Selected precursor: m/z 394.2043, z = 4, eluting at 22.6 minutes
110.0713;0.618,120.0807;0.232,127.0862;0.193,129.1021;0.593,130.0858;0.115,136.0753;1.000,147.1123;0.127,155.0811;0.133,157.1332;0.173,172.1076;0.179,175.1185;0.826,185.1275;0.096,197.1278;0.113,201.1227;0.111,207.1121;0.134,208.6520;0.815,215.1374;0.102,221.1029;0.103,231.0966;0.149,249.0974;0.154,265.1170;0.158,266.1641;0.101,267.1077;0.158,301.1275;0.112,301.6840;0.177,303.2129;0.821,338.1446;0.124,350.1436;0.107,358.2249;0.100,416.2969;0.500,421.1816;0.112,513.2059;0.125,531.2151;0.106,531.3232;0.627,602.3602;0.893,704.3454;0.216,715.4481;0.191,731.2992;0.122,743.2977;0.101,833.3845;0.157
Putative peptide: [+57.0215]-AAEHYTEIADIKR - 40% / AAEH[+57.0215]YTEIADIKR - 15% / AAEHYTE[+57.0215]IADIKR - 10% / AAE[+57.0215]HYTEIADIKR - 5%
These differ only in where the modification sits.
Observed mass: 1572.788 Da
Marked peaks (top candidate):
175.1185	y1
303.2129	y2
416.2969	y3
208.6520	y3^2
531.3232	y4
266.1641	y4^2
602.3602	y5
301.6840	y5^2
715.4481	y6
358.2249	y6^2
172.1076	a2
157.1332	internal-IA-CO
185.1275	internal-IA
231.0966	internal-TE
249.0974	internal-EH-H2O
265.1170	internal-YT
267.1077	internal-EH
301.1275	internal-HY
338.1446	internal-AEH
531.2151	internal-EHYT
110.0713	imm H
136.0753	imm Y

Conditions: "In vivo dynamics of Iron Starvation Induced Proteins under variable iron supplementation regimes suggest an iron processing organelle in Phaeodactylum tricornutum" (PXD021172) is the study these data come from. This sample is of Phaeodactylum tricornutum origin. Sample conditions: material: cells. Proteolysis was carried out with trypsin. Spectrometer: Q Exactive Plus.